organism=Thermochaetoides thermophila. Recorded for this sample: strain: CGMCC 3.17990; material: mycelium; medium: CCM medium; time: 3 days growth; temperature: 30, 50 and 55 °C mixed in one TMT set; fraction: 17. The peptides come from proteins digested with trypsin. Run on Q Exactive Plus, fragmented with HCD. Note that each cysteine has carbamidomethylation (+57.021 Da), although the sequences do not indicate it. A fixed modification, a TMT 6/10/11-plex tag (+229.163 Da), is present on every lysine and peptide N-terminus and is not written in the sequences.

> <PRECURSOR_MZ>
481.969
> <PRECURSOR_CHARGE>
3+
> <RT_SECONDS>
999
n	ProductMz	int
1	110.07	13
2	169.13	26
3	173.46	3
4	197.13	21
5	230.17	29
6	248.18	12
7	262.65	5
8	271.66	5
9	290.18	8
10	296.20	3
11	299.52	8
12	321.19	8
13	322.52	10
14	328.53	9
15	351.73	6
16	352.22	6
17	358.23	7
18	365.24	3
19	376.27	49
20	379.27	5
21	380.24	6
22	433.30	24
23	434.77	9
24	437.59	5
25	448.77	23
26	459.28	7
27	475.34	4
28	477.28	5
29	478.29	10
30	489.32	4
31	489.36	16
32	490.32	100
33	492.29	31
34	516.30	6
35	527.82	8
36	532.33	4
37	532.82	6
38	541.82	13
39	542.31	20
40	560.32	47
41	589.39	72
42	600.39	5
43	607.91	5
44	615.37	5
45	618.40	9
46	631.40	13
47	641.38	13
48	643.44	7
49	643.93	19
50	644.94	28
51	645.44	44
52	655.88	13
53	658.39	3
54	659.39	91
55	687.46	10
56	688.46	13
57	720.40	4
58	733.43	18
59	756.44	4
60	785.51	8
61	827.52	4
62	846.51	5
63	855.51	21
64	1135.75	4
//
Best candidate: QTTVPVVGGK
P(correct): 0.99
Formula: C59[13C]8H116N14[15N]2O18
Explained intensity: 57%
Cleavages seen: 9 of 9
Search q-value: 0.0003
Source protein: proline--tRNA ligase (CTHT_0036140, G0S7A3)
Protein positions: 23-32
Organism: Chaetomium thermophilum
Neutral mass: 1442.885 Da
Stretches of unproven order: none
Fragment annotation:
y1: 376.27
y2: 433.30
y3: 490.32
y4: 589.39
y5: 688.46
y6: 785.51
b1: 358.23
b2: 459.28
b3: 560.32
b4: 659.39
b5: 756.44
b6: 855.51
b3-H2O: 542.31
b4-H2O: 641.38
a3: 532.33
a4: 631.40
a6: 827.52
internal-VP-CO: 169.13
internal-VP: 197.13
internal-VPV: 296.20
whole tag: 230.17